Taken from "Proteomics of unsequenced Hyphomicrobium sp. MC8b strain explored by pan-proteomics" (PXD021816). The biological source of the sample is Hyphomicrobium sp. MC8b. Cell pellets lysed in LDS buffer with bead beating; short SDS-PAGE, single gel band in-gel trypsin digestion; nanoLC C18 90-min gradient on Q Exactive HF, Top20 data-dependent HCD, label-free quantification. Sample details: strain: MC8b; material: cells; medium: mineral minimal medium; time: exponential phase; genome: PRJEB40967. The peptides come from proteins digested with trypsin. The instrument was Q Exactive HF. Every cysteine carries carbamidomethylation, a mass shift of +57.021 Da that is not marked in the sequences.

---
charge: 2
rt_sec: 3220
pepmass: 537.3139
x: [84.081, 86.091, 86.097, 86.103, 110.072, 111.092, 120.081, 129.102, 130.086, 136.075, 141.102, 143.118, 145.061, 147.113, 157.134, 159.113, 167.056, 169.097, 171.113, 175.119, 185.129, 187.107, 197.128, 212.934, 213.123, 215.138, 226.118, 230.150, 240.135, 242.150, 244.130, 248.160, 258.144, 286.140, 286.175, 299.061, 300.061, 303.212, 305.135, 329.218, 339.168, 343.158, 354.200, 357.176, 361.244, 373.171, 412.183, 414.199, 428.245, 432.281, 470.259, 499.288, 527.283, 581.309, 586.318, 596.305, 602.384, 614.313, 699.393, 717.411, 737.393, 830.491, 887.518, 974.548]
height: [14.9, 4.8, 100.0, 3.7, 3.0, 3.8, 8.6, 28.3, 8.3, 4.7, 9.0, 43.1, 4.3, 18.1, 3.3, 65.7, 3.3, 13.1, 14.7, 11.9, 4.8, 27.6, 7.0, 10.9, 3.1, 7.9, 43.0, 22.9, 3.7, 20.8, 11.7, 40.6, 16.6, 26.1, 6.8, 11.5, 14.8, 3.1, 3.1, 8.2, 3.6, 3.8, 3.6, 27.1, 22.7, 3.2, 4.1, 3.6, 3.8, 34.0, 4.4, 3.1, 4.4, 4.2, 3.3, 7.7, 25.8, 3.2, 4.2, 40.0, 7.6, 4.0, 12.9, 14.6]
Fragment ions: Imm-L/I 86.097; a2 159.113; int GI-CO 143.118; b3-H2O 226.118; y2 248.160; y7 717.411; y4 432.281; y1-H2O 129.102; b2 187.107; int DGIA 357.176; int GID 286.140; y6 602.384; y2-H2O 230.150; y3 361.244; int GIA 242.150; y1 147.113; int SGI 258.144; Imm-K-NH3 84.081; int GI 171.113; y10 974.548; b2-H2O 169.097; y9 887.518; b3 244.130; y1-NH3 130.086; int LT 215.138; int LT-H2O 197.128; int ALT 286.175; int IA 185.129; int SG 145.061; y8 830.491; int GIDG 343.158; int SGI-H2O 240.135; int IA-CO 157.134; int SGID 373.171
Putative peptide: VSGIDGIALTK [near certain]
Mods: none | Formula: C47H84N12O16 | Theoretical neutral mass: 1072.6128 Da | Mass error: +0.4 ppm | Share of listed intensity explained: 81% | Backbone bonds with an ion: 9 of 10 | Neutral mass: 1072.613 Da | Stretches of unproven order: G6-I7